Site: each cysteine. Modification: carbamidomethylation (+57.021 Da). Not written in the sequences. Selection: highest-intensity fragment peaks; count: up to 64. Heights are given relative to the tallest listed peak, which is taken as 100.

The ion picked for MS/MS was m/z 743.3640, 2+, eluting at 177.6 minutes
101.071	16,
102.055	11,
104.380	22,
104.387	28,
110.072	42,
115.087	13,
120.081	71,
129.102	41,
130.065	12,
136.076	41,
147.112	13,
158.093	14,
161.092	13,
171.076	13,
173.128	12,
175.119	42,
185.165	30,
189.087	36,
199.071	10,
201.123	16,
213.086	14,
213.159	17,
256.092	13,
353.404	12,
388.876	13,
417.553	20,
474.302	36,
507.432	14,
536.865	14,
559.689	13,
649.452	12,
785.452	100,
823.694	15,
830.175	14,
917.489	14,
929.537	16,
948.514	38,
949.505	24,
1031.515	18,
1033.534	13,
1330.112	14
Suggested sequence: TSDSFYPVDISVR
Confidence: probable
Modifications: none; Theoretical neutral mass: 1484.7147 Da; Share of listed intensity explained: 46%; Backbone bonds with an ion: 5 of 12; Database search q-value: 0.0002; Protein's organism: Bordetella bronchiseptica; Measured neutral mass: 1484.713 Da; Residues whose order the peaks leave open: T1-S2, D3-F5, P7-D9, I10-V12
Fragment ions:
ion	m/z
y1	175.119
y4	474.302
y7	785.452
y8	948.514
b2	189.087
y1-NH3	158.093
b2-H2O	171.076
a2	161.092
internal IS-CO	173.128
internal IS	201.123
Imm-F	120.081
Imm-Y	136.076

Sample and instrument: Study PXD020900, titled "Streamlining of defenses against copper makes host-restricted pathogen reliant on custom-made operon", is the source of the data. The biological material was derived from Bordetella bronchiseptica. The sample: material: cells; medium: Stainer-Scholte medium. Enzymatic digestion was performed using trypsin. Acquired on Q Exactive.